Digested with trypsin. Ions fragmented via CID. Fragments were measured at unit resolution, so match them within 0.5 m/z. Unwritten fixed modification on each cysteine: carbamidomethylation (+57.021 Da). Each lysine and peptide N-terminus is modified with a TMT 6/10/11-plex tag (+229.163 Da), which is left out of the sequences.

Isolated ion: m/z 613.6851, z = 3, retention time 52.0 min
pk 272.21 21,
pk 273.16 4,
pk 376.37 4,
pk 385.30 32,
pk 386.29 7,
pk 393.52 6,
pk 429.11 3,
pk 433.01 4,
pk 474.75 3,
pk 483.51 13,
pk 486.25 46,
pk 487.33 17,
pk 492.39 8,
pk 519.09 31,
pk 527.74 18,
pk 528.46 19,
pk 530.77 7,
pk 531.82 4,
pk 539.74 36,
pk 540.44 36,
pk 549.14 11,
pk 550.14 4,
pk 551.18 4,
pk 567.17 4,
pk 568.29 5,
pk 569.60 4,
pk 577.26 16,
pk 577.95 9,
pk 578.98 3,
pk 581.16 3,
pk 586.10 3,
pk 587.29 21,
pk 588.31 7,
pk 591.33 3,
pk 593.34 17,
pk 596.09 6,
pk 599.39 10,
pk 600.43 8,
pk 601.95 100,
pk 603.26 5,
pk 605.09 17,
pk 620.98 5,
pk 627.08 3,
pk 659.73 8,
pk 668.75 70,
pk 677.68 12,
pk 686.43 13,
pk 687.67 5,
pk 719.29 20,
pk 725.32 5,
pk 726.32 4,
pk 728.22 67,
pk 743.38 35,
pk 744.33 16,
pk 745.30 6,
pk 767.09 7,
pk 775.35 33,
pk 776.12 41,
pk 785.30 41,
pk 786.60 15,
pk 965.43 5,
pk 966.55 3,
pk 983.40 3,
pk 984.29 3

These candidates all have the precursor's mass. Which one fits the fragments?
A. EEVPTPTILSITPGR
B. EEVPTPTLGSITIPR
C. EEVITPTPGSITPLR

Selected: B, EEVPTPTLGSITIPR.

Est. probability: 0.99
Annotated peaks:
- y2, 272.21
- y3, 385.30
- y3 isotope, 386.29
- b7-H2O 2+, 483.51
- y4, 486.25
- y4 isotope, 487.33
- b7 2+, 492.39
- y10 2+, 527.74
- b8-H2O 2+, 539.74
- b8 2+, 549.14
- b9-H2O 2+, 568.29
- b9 2+, 577.26
- b3, 587.29
- b3 isotope, 588.31
- y5, 599.39
- b10 2+, 620.98
- y12 2+, 627.08
- b11 2+, 677.68
- y6, 686.43
- b12 2+, 728.22
- y7, 743.38
- y7 isotope, 744.33
- b13-H2O 2+, 775.35
- b5, 785.30
- b7, 983.40